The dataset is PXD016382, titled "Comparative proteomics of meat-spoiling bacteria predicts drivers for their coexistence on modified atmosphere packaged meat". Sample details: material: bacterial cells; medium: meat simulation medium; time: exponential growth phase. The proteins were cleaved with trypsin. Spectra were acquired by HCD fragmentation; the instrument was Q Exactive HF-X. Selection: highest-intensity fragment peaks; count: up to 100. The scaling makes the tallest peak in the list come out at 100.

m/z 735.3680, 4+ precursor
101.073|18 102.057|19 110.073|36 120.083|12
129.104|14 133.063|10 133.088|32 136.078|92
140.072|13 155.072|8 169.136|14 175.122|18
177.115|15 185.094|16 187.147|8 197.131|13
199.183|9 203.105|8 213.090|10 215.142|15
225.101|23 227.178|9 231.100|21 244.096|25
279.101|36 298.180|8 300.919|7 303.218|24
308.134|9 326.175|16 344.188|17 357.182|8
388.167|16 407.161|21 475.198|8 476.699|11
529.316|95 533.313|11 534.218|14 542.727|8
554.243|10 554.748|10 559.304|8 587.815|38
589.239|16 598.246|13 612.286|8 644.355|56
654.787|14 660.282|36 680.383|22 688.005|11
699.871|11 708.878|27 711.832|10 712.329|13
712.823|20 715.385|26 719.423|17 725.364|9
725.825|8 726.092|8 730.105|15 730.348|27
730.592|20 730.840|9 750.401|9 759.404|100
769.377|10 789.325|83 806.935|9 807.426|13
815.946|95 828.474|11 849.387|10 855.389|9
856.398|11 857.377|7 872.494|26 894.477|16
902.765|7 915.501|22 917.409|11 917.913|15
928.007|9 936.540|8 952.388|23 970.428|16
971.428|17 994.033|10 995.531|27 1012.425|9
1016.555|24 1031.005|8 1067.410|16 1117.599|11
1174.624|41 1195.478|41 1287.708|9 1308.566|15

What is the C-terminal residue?
Arginine, symbol R.

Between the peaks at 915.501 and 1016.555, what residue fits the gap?
The step is 101.054; threonine (T) has residue mass 101.048 and matches it.

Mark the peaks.
y1 at 175.122, y2 at 303.218, y4 at 529.316, y6 at 715.385, y7 at 828.474, y8 at 915.501, y9 at 1016.555, y10 at 1117.599, y10++ at 559.304, y11 at 1174.624, y11++ at 587.815, y12 at 1287.708, y12++ at 644.355, y13++ at 708.878, y14++ at 759.404, y15++ at 815.946, y16++ at 872.494, y18++ at 994.033, b2 at 225.101, b3 at 388.167, b4 at 475.198, b5 at 589.239, b6 at 660.282, b7 at 789.325, b8 at 952.388, b8++ at 476.699, b9++ at 534.218, b10 at 1195.478, b10++ at 598.246, b11 at 1308.566, b11++ at 654.787, y13-H2O++ at 699.871, y14-H2O++ at 750.401, y15-H2O++ at 806.935, y15-NH3++ at 807.426, y17-NH3++ at 928.007, int. DP-CO at 185.094, int. LT-CO at 187.147, int. LT-H2O at 197.131, int. LL-CO at 199.183, int. TT at 203.105, int. DP at 213.090, int. LT at 215.142, int. LL at 227.178, int. TE at 231.100, int. DQ at 244.096, int. YD at 279.101, int. LTE-H2O at 326.175, int. LTE at 344.188, int. DQL at 357.182, int. YDQ at 407.161, Imm-Q at 101.073, Imm-E at 102.057, Imm-H at 110.073, Imm-Y at 136.078

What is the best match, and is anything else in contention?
{"SHYSNAEYDQLLTEIGTTSLADPEKR": "99%"}

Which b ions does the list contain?
b2, b3, b4, b5, b6, b7, b8, b9, b10 and b11.

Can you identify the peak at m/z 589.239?
Ion: b5. m/z: 589.239. Corresponds to the first 5 residues (SHYSN), charge 1+.

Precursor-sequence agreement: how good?
Compared with the calculated m/z (735.3571), the error amounts to +14.9 ppm.

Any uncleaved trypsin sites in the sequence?
1 skipped, after K25.